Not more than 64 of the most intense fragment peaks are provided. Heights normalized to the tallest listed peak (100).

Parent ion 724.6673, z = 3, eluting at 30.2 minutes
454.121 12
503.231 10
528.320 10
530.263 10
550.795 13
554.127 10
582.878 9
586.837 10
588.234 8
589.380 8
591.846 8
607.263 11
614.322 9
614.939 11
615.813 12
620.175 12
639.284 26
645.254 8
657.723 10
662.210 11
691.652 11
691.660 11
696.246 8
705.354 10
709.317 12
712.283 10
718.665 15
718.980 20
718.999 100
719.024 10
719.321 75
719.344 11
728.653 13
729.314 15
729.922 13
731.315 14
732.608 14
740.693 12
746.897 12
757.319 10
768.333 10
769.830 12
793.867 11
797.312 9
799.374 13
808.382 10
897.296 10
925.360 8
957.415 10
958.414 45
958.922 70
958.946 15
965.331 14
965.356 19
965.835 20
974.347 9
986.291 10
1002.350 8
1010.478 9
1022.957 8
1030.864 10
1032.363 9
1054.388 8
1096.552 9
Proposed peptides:
* QKPPADLRPDEEVFY[Phospho]C[Carbamidomethyl]K (prob. 90%)
Modifications: phosphorylation on Y15 and carbamidomethylation on C16 | Elemental formula: C93H143N24O32PS | Theoretical neutral mass: 2170.9759 Da | Precursor error: +1.9 ppm | Share of listed intensity explained: 32% | Cleavages seen: 4 of 16 | Precursor neutral mass: 2170.980 Da | Stretches of unproven order: Q1-K2, P3-D6, L7-D10, E12-K17
Ion assignments: 925.360 y6, 1054.388 y7, 768.333 y11^2, 958.414 y15^2, 639.284 y15^3, 550.795 b10-18^2, 615.813 b11-17^2, 718.665 prec-18^3, 718.999 prec-17^3, 958.922 y15^2 iso1

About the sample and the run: Sample: Homo sapiens. The sample: strain: HEK293T; material: cell lysate; extract: TiO2 phosphopeptide enrichment. Proteolytic enzyme: trypsin.